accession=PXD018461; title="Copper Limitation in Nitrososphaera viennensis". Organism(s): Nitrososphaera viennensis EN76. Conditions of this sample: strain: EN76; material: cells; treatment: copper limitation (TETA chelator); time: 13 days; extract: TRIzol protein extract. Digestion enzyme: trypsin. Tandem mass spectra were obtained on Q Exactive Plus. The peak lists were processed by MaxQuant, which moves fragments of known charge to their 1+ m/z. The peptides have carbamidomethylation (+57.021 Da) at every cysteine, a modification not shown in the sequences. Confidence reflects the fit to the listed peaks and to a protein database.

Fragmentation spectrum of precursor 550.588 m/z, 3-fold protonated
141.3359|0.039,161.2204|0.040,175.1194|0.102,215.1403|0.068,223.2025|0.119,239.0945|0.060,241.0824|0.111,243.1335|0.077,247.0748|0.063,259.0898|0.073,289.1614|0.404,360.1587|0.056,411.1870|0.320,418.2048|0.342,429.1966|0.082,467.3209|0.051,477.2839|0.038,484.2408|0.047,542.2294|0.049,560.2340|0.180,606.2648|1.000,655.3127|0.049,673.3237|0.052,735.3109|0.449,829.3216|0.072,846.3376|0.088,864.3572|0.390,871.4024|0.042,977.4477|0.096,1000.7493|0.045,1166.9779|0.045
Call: EALDMILEEGMENR
Match probability: 99%
Other possibilities: nothing close
PTMs: none
Molecular formula: C67H112N18O26S2
Cleavages seen: 9 of 13
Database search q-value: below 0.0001
From protein: Uncharacterized aminotransferase OR putativesoluble hydrogenase, small subunit (NVIE_011960, A0A060HFQ8)
Location: 250-263
Observed mass: 1648.742 Da
Order not fixed by the main ion series: E1-D4, G10-M11
Fragment annotation:
141.3359|0.039 [n/a],161.2204|0.040 [n/a],175.1194|0.102 [y1],215.1403|0.068 [int LE-CO],223.2025|0.119 [n/a],239.0945|0.060 [n/a],241.0824|0.111 [n/a],243.1335|0.077 [int LE],247.0748|0.063 [int DM],259.0898|0.073 [n/a],289.1614|0.404 [y2],360.1587|0.056 [int LDM],411.1870|0.320 [b4-H2O],418.2048|0.342 [y3],429.1966|0.082 [b4],467.3209|0.051 [n/a],477.2839|0.038 [n/a],484.2408|0.047 [n/a],542.2294|0.049 [b5-H2O],560.2340|0.180 [b5],606.2648|1.000 [y5],655.3127|0.049 [b6-H2O],673.3237|0.052 [b6],735.3109|0.449 [y6],829.3216|0.072 [n/a],846.3376|0.088 [y7-H2O],864.3572|0.390 [y7],871.4024|0.042 [n/a],977.4477|0.096 [y8],1000.7493|0.045 [n/a],1166.9779|0.045 [n/a]